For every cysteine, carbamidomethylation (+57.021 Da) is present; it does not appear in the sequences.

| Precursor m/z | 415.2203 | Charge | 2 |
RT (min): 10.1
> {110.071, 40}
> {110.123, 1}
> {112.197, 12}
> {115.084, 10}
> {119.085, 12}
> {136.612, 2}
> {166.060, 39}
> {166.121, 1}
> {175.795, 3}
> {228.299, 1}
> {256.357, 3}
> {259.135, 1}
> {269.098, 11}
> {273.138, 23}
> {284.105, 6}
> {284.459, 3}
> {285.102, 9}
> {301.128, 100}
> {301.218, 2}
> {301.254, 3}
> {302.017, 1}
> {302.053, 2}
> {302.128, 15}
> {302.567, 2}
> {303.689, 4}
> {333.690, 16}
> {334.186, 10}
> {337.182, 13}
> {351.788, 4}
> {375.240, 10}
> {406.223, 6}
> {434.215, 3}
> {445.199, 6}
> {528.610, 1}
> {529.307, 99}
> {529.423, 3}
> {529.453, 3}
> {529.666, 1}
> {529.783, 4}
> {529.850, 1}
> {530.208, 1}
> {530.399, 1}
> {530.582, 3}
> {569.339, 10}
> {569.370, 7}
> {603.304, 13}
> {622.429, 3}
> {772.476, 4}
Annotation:
ion	m/z
imm(H)	110.071
a2	273.138
b2	301.128
y6++	333.690
y3	375.240
y5	529.307
Candidate peptides: {"YHPGVTR": "65%"}
Precursor neutral mass: 828.426 Da

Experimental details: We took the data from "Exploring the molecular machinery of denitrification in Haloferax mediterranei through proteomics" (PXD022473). The sample was sourced from Haloferax mediterranei ATCC 33500. The proteins had been digested by trypsin. Fragmentation used: CID.